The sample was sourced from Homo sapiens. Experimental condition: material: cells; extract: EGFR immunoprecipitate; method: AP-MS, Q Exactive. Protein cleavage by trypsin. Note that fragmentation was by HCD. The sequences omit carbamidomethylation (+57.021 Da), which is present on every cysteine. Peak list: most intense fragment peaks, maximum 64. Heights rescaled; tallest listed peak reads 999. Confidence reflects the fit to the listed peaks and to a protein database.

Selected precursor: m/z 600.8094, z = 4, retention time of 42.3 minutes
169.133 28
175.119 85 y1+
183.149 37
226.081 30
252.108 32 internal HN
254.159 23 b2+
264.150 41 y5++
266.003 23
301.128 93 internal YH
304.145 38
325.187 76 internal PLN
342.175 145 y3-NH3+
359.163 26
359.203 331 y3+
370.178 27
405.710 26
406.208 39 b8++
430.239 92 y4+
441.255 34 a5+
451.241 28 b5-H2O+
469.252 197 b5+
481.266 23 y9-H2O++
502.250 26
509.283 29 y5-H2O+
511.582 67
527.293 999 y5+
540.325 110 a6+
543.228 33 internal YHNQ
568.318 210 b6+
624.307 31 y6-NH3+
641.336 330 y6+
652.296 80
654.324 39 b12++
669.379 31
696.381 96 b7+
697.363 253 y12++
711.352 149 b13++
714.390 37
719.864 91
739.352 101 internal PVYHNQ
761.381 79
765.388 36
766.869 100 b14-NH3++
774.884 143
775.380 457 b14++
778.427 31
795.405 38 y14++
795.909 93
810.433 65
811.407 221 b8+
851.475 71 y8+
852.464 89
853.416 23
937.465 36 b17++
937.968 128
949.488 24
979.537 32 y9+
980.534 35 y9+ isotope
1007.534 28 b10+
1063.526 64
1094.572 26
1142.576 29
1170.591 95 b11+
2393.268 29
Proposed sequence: RPAGSVQN(deam)PVYHNQPLNPAPSR (0.80); RPAGSVQ(deam)NPVYHNQPLNPAPSR (0.15)
The fragments leave the site open.
Source protein: Epidermal growth factor receptor (EGFR, P00533) | Species: Homo sapiens